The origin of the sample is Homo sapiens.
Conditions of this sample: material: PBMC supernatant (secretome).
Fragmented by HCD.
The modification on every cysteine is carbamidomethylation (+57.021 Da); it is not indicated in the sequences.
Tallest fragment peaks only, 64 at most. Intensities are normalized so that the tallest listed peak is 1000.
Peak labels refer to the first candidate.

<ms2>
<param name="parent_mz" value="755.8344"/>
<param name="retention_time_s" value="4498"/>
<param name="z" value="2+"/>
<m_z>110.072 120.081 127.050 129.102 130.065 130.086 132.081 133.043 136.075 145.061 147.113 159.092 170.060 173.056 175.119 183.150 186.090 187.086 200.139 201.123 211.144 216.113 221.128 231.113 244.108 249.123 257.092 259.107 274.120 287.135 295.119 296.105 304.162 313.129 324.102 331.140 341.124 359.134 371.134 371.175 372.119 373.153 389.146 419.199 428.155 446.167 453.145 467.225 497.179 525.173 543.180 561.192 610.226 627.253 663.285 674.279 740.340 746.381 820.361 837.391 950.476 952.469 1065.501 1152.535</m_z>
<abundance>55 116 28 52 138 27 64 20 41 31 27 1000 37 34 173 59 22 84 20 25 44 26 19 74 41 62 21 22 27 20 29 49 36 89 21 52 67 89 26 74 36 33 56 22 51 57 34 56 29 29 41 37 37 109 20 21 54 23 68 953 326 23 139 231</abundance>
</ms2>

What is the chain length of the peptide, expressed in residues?
12 amino acid residues.

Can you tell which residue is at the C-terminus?
It is arginine (R).

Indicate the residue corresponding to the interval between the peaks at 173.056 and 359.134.
Taking the difference yields 186.078, in agreement with tryptophan (W), residue mass 186.079.

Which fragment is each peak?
{"y1": 175.12, "y2": 304.16, "y3": 467.23, "y4": 627.25, "y5": 740.34, "y6": 837.39, "y6 2+": 419.20, "y7": 950.48, "y8": 1065.50, "y9": 1152.54, "b2": 173.06, "b3": 359.13, "b4": 446.17, "b5": 561.19, "b6": 674.28, "y2-NH3": 287.14, "y4-NH3": 610.23, "y6-NH3": 820.36, "b3-H2O": 341.12, "b4-H2O": 428.16, "b5-H2O": 543.18, "a2": 145.06, "a3": 331.14, "internal LP-CO": 183.15, "internal LP": 211.14, "internal GW-CO": 216.11, "internal GW": 244.11, "internal WS": 274.12, "internal CY-CO": 296.11, "internal CY": 324.10, "internal WSD-H2O": 371.13, "internal PIC": 371.18, "internal WSD": 389.15, "internal CYE": 453.15, "internal PICYE": 663.29, "immonium C(cam)": 133.04, "immonium Y": 136.08, "immonium W": 159.09}

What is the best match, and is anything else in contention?
* N[Deamidated]GWSDLPICYER 99%

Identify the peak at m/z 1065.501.
You are looking at y8 at m/z 1065.501, which corresponds to the last 8 residues (DLPICYER), charge 1+.